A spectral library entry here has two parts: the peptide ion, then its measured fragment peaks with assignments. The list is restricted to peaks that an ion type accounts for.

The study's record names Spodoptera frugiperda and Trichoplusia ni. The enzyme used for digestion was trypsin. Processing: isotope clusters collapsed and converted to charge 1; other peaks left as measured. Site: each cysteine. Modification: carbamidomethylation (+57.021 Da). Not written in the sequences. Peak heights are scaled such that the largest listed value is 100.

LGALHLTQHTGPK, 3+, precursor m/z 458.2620
127.086|9 internal GP-CO / 129.102|6 y1-H2O /
131.082|8 internal TG-CO / 143.118|4 a2 /
147.113|7 y1 / 155.082|12 internal GP /
159.077|11 internal TG / 171.113|12 b2 /
223.156|7 internal LH-CO / 227.139|2 y2-NH3 /
242.151|8 b3 / 244.167|8 y2 /
251.151|15 internal LH / 301.187|10 y3 /
379.208|17 internal GALH / 402.236|14 y4 /
420.566|2 y12³⁺ / 464.298|7 a5 /
492.295|9 b5 / 500.772|9 y9-H2O²⁺ /
539.295|8 y5 / 566.316|10 y10²⁺ /
601.836|3 y11²⁺ / 650.328|3 y6-NH3 /
667.347|5 y6 / 750.391|7 y7-H2O /
768.400|52 y7 / 863.470|8 y8-H2O /
881.486|54 y8 / 1018.543|70 y9 /
1241.667|22 y12-H2O / 1259.686|100 y12
Posterior probability: 0.99

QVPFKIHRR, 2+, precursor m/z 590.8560
175.119|2 y1 / 200.140|35 a2 /
228.134|5 b2 / 325.189|3 b3 /
856.526|23 y6 / 953.579|100 y7
Posterior probability: 0.95

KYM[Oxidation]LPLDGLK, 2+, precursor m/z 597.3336
129.102|31 y1-H2O / 130.086|7 y1-NH3 /
136.076|23 Y immonium / 147.112|15 y1 /
317.218|15 y3 / 552.281|5 b4 /
565.335|12 precursor-CH4SO²⁺ / 588.831|6 precursor-NH3²⁺ /
642.382|32 y6 / 755.471|12 y7 /
838.500|15 y8-CH4SO / 902.486|6 y8 /
934.475|5 b8 / 1065.575|14 y9 /
1193.662|100 precursor
Posterior probability: 0.99

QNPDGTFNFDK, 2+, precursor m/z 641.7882
120.081|14 F immonium / 129.102|5 y1-H2O /
147.113|10 y1 / 262.139|10 y2 /
327.131|13 internal NPD / 523.253|13 y4 /
670.323|28 y5 / 771.377|10 y6 /
828.385|52 y7 / 925.420|19 y8-H2O /
943.410|14 y8 / 1022.465|24 y9-H2O /
1040.472|100 y9
Posterior probability: 0.99

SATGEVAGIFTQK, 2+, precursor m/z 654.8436
120.081|2 F immonium / 129.103|2 y1-H2O /
131.082|21 a2 / 147.113|5 y1 /
159.077|33 b2 / 173.092|3 internal AT /
187.072|5 internal GE / 229.119|2 internal EV /
230.114|5 internal TQ / 242.114|5 b3-H2O /
257.161|6 y2-H2O / 258.144|9 y2-NH3 /
260.124|13 b3 / 270.109|7 internal TGE-H2O /
275.172|10 y2 / 286.140|6 internal GEV /
288.119|28 internal TGE / 299.135|11 b4-H2O /
317.146|3 b4 / 359.194|3 y3-NH3 /
376.220|29 y3 / 387.188|7 internal TGEV /
428.177|18 b5-H2O / 446.189|10 b5 /
505.280|5 y4-H2O / 523.288|40 y4 /
527.245|7 b6-H2O / 545.257|3 b6 /
598.284|4 b7-H2O / 636.373|8 y5 /
675.385|2 y6-H2O / 693.394|62 y6 /
746.413|7 y7-H2O / 764.431|100 y7 /
768.388|2 b9-H2O / 845.483|4 y8-H2O /
863.500|65 y8 / 974.534|3 y9-H2O /
992.543|19 y9 / 1031.549|6 y10-H2O /
1049.564|52 y10 / 1132.603|7 y11-H2O /
1150.612|24 y11
Posterior probability: 0.99